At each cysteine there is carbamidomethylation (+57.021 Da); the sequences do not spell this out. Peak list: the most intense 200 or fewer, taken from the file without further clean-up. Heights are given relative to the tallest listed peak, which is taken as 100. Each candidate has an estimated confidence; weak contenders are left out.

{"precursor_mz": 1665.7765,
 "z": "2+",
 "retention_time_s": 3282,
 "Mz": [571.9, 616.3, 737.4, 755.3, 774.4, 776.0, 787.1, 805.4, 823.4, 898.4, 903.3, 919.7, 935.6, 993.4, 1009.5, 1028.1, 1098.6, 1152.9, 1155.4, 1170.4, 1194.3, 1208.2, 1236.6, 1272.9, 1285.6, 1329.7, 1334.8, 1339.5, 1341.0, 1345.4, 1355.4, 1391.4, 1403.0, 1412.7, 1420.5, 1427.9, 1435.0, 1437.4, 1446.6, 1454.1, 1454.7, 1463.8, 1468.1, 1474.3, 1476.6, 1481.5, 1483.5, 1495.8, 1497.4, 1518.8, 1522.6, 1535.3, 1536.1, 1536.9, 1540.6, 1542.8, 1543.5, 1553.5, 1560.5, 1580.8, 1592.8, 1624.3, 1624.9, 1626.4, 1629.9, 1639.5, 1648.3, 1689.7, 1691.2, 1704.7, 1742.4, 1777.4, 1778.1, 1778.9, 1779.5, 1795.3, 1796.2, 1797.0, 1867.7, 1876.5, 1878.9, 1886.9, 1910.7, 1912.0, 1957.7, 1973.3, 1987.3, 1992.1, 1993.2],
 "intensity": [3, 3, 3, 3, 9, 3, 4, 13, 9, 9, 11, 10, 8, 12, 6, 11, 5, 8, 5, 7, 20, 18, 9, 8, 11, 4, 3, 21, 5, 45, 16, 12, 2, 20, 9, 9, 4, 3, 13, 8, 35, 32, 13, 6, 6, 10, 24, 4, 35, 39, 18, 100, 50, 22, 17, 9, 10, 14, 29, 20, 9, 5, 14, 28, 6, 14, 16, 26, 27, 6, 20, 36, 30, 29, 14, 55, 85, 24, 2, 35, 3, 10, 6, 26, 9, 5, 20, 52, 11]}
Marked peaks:
| m/z | ion |
|---|---|
| 898.4 | y7 |
| 1098.6 | y9 |
| 1339.5 | y11 |
| 1454.7 | y12 |
| 1553.5 | y13 |
| 1624.9 | y14 |
| 1910.7 | y17 |
| 1483.5 | y26^2+ |
| 1540.6 | y27^2+ |
| 616.3 | b5 |
| 1194.3 | b10 |
| 1420.5 | b12 |
| 1592.8 | b14 |
| 1992.1 | b18 |
| 1463.8 | b26^2+ |
| 1009.5 | y8-H2O |
| 1474.3 | y26-H2O^2+ |
| 1518.8 | b13-NH3 |
| 1689.7 | b15-NH3 |
| 1993.2 | b18 iso1 |
Best candidate: HIDIHPENTHILDGNAVDLQAECDAFEEK (high, 99%)
Calculated mass: 3329.5259 Da | Error: +3.8 ppm | Bonds covered: 13 of 28 | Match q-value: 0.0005 | Order not fixed by the main ion series: H1-I2, I4-H5, P6-H10, D13-G14, L19-Q20, A21-E22, C23-F26, E27-K29

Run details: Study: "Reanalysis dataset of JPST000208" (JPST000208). Organism(s): Homo sapiens. The sample: material: cultured cells; health: colorectal cancer; mixed cell lines: SW480 (non-metastatic) and SW620 (metastatic). Digestion protease: trypsin. The instrument in this experiment was LTQ Orbitrap Velos. Fragments were measured at unit resolution, so match them within 0.5 m/z.